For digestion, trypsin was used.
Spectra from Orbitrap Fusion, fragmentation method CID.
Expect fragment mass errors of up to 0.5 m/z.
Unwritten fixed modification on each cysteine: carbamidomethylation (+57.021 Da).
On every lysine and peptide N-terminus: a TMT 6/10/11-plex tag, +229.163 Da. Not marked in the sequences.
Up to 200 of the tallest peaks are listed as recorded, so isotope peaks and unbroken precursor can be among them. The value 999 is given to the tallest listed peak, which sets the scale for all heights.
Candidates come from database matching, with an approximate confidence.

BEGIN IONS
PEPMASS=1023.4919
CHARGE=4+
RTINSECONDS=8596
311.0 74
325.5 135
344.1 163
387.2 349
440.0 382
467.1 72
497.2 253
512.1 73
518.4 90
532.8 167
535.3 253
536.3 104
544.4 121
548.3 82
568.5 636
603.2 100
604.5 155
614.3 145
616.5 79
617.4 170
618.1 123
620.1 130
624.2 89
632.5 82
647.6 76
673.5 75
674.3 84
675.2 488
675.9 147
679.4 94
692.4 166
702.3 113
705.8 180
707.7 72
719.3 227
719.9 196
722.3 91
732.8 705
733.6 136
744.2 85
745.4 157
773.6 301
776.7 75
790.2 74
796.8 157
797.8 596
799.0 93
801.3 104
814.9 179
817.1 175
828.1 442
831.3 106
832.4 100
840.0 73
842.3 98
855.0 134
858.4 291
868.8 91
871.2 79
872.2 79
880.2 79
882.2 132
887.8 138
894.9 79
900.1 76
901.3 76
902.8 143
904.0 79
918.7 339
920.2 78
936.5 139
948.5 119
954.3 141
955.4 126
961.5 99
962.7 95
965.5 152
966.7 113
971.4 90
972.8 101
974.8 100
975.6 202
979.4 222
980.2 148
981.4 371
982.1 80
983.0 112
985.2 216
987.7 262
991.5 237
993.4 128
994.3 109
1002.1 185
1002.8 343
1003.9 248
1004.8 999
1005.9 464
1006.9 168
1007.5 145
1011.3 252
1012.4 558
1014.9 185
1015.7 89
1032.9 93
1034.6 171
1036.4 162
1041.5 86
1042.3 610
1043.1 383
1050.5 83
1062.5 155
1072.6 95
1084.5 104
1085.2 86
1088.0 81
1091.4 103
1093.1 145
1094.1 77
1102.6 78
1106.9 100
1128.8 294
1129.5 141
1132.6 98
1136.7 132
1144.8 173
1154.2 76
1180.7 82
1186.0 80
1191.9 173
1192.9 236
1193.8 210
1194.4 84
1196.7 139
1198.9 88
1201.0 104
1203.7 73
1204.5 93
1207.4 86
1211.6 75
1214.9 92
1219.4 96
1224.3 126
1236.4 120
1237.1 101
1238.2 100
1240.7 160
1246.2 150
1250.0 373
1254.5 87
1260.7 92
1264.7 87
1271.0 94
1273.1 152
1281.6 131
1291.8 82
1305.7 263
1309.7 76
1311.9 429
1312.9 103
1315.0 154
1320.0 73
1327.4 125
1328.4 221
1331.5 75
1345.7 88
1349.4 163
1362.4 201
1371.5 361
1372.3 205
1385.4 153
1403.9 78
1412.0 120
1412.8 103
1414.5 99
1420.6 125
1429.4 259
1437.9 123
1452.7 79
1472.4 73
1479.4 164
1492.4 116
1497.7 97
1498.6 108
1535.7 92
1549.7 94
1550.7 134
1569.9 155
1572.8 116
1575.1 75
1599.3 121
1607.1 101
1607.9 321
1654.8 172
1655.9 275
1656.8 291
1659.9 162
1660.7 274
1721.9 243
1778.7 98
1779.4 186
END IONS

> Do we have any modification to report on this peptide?
No reportable modification.

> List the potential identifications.
#1 KADYQAVDDEIEANLEEFDISEDDIDDGFRR [0.99]

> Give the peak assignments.
387.2: b3^2
440.0: y7^2
535.3: y4
536.3: y4 iso1
568.5: b6^2
618.1: b7^2
675.2: b8^2
732.8: b9^2
773.6: b3
797.8: b10^2
918.7: b12^2
936.5: b4
993.4: y8
1093.1: y18^2
1128.8: y19^2
1196.7: b17^2
1250.0: y21^2
1371.5: y23^2
1429.4: y24^2
1437.9: y12
1492.4: b22^2
1659.9: y28^2

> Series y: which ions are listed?
y4, y7, y8, y12, y18, y19, y21, y23, y24 and y28.

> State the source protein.
Calpain-2 catalytic subunit (CAPN2, P17655), residues 506 to 536.